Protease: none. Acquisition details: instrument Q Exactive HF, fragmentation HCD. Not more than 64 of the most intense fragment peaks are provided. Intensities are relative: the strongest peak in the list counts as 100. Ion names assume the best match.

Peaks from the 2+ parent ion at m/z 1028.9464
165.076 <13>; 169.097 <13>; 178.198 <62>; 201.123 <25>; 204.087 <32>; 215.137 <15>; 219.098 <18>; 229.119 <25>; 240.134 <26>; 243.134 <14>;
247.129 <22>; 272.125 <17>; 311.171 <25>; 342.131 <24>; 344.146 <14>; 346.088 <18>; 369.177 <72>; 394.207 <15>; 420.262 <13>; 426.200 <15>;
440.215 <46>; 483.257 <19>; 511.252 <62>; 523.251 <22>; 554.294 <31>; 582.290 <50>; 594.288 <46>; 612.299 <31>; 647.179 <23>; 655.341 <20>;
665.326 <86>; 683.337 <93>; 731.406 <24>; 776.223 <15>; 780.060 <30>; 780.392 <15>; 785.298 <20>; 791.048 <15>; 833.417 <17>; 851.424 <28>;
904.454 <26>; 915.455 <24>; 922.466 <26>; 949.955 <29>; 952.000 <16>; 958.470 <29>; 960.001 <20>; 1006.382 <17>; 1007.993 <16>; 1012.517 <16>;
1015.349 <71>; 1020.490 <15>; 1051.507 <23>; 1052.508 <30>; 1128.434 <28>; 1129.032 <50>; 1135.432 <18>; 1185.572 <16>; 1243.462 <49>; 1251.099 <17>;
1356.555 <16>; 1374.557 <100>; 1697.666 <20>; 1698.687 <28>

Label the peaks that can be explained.
m/z 1374.557: y13
m/z 683.337: b8
m/z 665.326: b8-H2O
m/z 369.177: PAAE internal
m/z 511.252: b6
m/z 582.290: b7
m/z 440.215: b5
m/z 554.294: a7
m/z 1052.508: b12 M+1
m/z 851.424: b10
m/z 922.466: b11
m/z 240.134: b3
m/z 904.454: b11-H2O
m/z 311.171: b4
m/z 229.119: y2-H2O
m/z 1051.507: b12
m/z 247.129: y2
m/z 655.341: a8
m/z 1697.666: b18
m/z 483.257: a6
m/z 346.088: DDD internal
m/z 1135.432: y10
m/z 833.417: b10-H2O
m/z 1006.382: y9
m/z 272.125: AAE internal
m/z 1356.555: y13-H2O
m/z 426.200: PAAEG internal
m/z 780.392: b9
m/z 344.146: DDL internal
m/z 169.097: b2

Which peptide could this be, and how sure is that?
APAAEAATPAAEGEDDDDLDL
Match probability: 0.99

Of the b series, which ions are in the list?
b2, b3, b4, b5, b6, b7, b8, b9, b10, b11, b12 and b18.

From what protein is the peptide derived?
Translation elongation factor EF1B beta/delta subunit guanine nucleotide exchange domain-containing protein (LOC112287604, A9T0G3), residues 95 to 115.

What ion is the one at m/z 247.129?
Peak m/z 247.129 -> y2: the last 2 residues (DL), charge 1+.